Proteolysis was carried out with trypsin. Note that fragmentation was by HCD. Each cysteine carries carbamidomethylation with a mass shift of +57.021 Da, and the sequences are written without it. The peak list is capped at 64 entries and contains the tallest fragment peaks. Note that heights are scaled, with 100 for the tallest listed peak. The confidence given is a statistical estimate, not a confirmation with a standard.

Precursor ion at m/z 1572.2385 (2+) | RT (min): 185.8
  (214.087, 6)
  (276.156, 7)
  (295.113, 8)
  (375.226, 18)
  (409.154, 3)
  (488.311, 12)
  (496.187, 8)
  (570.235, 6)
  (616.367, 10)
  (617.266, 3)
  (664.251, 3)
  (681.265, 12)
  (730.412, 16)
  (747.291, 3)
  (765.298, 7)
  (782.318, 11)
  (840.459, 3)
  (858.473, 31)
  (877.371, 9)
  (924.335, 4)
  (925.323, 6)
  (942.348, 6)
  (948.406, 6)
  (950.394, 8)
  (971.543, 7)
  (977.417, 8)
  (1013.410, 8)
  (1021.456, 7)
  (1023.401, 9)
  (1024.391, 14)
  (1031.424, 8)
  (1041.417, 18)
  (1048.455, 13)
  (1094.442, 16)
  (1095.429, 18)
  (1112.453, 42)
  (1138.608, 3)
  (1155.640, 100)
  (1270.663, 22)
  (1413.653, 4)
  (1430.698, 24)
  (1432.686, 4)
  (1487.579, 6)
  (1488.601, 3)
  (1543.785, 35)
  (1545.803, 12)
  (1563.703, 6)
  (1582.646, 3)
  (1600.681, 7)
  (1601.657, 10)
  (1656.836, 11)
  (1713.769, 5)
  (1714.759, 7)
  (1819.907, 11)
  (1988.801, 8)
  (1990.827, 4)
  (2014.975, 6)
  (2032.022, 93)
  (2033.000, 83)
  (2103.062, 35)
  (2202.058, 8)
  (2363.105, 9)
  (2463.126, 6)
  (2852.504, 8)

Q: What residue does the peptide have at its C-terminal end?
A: K (lysine).

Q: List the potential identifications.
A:
1) FM(ox)NSGQTCVAPDYILCDPSIQNQIVEK, probability 99%

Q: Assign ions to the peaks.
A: 276.16 = y2; 375.23 = y3; 488.31 = y4; 616.37 = y5; 730.41 = y6; 858.47 = y7; 971.54 = y8; 1155.64 = y10; 1270.66 = y11; 1430.70 = y12; 1543.79 = y13; 1819.91 = y15; 2032.02 = y17; 2103.06 = y18; 295.11 = b2; 409.15 = b3; 496.19 = b4; 681.27 = b6; 782.32 = b7; 942.35 = b8; 1041.42 = b9; 1112.45 = b10; 1487.58 = b13; 1600.68 = b14; 1713.77 = b15; 1988.80 = b17; 840.46 = y7-H2O; 1138.61 = y10-NH3; 1413.65 = y12-NH3; 2014.98 = y17-NH3; 617.27 = b6-CH4SO; 664.25 = b6-NH3; 765.30 = b7-NH3; 924.34 = b8-H2O; 925.32 = b8-NH3; 977.42 = b9-CH4SO; 1023.40 = b9-H2O; 1024.39 = b9-NH3; 1048.46 = b10-CH4SO; 1094.44 = b10-H2O; 1095.43 = b10-NH3; 1582.65 = b14-H2O; 1563.70 = precursor-NH3++; 1714.76 = b15 M+1